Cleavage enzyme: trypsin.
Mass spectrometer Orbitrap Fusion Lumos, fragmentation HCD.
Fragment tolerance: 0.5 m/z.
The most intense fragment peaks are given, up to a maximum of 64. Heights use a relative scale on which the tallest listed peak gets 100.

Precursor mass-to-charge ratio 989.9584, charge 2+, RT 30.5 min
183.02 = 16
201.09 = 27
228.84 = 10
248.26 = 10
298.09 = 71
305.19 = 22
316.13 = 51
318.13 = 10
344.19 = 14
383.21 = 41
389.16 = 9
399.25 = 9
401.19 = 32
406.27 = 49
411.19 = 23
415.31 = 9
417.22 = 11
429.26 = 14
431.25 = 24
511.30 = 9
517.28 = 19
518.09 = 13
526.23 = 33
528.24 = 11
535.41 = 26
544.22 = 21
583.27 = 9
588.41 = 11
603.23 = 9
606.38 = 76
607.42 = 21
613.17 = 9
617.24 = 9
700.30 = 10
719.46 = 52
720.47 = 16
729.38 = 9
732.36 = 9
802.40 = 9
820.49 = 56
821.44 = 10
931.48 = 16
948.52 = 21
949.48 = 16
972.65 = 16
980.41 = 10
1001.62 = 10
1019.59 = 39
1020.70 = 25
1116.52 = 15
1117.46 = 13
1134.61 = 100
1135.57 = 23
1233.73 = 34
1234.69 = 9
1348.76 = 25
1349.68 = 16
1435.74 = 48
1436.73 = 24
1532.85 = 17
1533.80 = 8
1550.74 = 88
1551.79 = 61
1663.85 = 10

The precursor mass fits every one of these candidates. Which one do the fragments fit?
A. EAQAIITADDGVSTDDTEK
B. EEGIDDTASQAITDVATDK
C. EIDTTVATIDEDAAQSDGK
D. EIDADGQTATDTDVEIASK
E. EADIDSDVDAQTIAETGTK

E; EADIDSDVDAQTIAETGTK.

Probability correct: 0.99
Fragment ions:
- 1134.61: y11
- 1550.74: y15
- 606.38: y6
- 298.09: b3-H2O
- 1551.79: y15 M+1
- 820.49: y8
- 719.46: y7
- 316.13: b3
- 406.27: y4
- 1435.74: y14
- 1019.59: y10
- 1233.73: y12
- 526.23: b5-H2O
- 401.19: a4
- 201.09: b2
- 535.41: y5
- 1348.76: y13
- 1020.70: y10 M+1
- 1436.73: y14 M+1
- 411.19: b4-H2O
- 1135.57: y11 M+1
- 305.19: y3
- 544.22: b5
- 607.42: y6 M+1
- 948.52: y9
- 517.28: y5-H2O
- 720.47: y7 M+1
- 1349.68: y13 M+1
- 931.48: y9-NH3
- 949.48: y9 M+1
- 429.26: b4
- 588.41: y6-H2O
- 1001.62: y10-H2O
- 248.26: y2
- 821.44: y8 M+1
- 1663.85: y16
- 1234.69: y12 M+1
- 603.23: a6
- 802.40: y8-H2O
- 389.16: y4-NH3